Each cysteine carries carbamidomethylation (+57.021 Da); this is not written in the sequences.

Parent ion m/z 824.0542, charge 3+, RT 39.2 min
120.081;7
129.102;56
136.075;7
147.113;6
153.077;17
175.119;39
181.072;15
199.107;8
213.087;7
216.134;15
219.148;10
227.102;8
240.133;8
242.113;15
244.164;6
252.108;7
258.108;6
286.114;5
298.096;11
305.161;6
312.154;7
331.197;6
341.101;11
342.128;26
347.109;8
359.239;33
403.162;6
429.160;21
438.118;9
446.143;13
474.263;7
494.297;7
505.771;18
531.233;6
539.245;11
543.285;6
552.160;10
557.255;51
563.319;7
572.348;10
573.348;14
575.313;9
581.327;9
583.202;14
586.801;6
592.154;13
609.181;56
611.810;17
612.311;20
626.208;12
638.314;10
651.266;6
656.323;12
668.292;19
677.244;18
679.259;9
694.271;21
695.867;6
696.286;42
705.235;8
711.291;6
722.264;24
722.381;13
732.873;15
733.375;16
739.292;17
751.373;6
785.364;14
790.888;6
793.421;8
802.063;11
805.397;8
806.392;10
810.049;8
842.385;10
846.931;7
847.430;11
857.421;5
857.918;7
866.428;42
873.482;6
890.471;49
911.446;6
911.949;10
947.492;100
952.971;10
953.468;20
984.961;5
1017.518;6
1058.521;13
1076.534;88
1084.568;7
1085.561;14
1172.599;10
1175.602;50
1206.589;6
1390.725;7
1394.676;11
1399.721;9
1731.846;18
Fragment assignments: 175.119 [y1]; 359.239 [y3]; 474.263 [y4]; 575.313 [y5]; 722.381 [y6]; 793.421 [y7]; 890.471 [y8]; 947.492 [y9]; 1076.534 [y10]; 1175.602 [y11]; 1390.725 [y13]; 695.867 [y13 2+]; 1731.846 [y16]; 866.428 [y16 2+]; 181.072 [b1]; 341.101 [b2]; 626.208 [b5]; 739.292 [b6]; 1058.521 [y10-H2O]; 857.421 [y16-H2O 2+]; 857.918 [y16-NH3 2+]; 438.118 [b3-NH3]; 552.160 [b4-NH3]; 609.181 [b5-NH3]; 722.264 [b6-NH3]; 153.077 [a1]; 199.107 [PE-CO internal]; 216.134 [SK internal]; 227.102 [PE internal]; 286.114 [NNG internal]; 342.128 [PED internal]; 429.160 [PEDS internal]; 446.143 [CNNG internal]; 557.255 [PEDSK internal]; 656.323 [PEDSKV internal]; 120.081 [imm F]
Possible identities:
1. [Carbamyl]-HCNNGIPEDSKVEGPAFTDAIR (0.99)
Error: +2.6 ppm | Matched intensity: 54% | Protein match: Protein Niban 2 (NIBAN2, Q96TA1) | Measured neutral mass: 2469.141 Da

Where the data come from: Taxonomy: Homo sapiens. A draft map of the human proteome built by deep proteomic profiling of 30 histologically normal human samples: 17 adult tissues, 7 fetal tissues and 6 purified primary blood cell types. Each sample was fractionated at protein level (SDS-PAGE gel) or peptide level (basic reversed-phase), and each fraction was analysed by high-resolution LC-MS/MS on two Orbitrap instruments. Experimental condition: clinical group: histologically normal; time: fetal; material: testis; extract: basic reversed-phase peptide fractionation; method: basic reversed-phase fractionation, LTQ Orbitrap Elite; fraction: 25. Enzymatic digestion was performed using trypsin. Fragmentation mode: HCD.